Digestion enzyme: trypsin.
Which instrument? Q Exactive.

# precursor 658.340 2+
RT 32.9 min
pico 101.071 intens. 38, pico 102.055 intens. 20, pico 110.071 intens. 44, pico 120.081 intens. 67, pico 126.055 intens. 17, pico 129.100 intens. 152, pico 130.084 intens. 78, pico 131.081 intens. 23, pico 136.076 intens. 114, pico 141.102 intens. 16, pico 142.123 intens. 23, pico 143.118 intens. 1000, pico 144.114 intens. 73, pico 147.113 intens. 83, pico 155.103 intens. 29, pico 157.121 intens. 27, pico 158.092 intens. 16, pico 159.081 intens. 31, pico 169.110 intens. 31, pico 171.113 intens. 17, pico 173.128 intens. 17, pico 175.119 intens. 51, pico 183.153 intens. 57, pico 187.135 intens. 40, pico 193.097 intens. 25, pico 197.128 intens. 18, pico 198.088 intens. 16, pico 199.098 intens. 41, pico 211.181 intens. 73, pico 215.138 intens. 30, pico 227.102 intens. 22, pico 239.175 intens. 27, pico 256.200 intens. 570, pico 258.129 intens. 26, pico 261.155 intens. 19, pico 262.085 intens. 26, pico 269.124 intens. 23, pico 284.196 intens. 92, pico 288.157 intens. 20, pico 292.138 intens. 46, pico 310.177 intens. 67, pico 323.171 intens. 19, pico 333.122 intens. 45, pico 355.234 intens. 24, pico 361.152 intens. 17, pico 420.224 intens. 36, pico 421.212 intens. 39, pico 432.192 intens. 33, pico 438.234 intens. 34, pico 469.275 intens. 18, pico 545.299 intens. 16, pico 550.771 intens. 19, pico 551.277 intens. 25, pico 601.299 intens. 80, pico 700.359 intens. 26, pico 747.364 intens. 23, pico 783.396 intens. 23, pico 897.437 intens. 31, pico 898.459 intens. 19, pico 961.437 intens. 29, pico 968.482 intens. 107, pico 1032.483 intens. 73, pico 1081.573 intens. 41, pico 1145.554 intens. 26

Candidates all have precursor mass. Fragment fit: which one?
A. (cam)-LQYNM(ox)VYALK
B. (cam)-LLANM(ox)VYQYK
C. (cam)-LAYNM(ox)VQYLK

Option B.

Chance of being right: 0.90
Fragment assignments: 101.071 Q immonium; 130.084 y1-NH3; 136.076 Y immonium; 143.118 a1; 147.113 y1; 171.113 b1; 256.200 a2; 262.085 internal-NM(ox); 284.196 b2; 310.177 y2; 333.122 internal-ANM(ox); 355.234 b3; 361.152 internal-NM(ox)V; 420.224 y3-H2O; 421.212 y3-NH3; 432.192 internal-ANM(ox)V; 438.234 y3; 469.275 b4; 601.299 y4; 700.359 y5; 961.437 y7; 968.482 y8-CH4SO; 1032.483 y8; 1081.573 y9-CH4SO; 1145.554 y9